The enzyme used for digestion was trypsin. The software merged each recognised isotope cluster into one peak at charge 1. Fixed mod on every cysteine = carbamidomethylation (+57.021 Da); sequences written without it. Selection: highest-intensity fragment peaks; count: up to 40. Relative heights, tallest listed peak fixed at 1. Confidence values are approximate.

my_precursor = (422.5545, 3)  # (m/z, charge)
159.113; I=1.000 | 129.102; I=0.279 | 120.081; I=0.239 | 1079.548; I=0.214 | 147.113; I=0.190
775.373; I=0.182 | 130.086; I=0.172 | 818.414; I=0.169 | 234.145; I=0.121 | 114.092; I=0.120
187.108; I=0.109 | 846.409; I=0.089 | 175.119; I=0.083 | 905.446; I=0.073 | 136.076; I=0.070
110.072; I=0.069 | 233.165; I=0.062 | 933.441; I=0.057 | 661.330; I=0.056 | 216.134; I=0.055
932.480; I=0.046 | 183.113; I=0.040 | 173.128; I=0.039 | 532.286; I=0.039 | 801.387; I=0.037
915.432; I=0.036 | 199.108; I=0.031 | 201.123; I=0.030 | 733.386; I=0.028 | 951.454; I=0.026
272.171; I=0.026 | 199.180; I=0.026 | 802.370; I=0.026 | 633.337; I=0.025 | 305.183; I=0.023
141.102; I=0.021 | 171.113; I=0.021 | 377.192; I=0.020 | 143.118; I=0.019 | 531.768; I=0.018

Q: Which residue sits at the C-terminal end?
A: K = lysine.

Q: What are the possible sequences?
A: SVFIRDENASK
Confidence in the match: very high, 99%
Alternative assignments: none in contention

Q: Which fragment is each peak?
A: 147.11 (y1), 234.15 (y2), 305.18 (y3), 932.48 (y8), 1079.55 (y9), 187.11 (b2), 129.10 (y1-H2O), 130.09 (y1-NH3), 216.13 (y2-H2O), 801.39 (y7-H2O), 802.37 (y7-NH3), 531.77 (y9-NH3²⁺), 159.11 (a2), 532.29 (internal-FIRD), 120.08 (Imm-F)

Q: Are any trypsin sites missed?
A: 1 missed: after R5.

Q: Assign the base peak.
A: The ion a2 accounts for m/z 159.113: the first 2 residues (SV), charge 1+, minus CO.

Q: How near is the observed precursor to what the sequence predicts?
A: The deviation from the calculated m/z of 422.5543 is +0.4 ppm.

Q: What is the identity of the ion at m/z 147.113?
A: The ion y1 accounts for m/z 147.113: the last residue (K), charge 1+.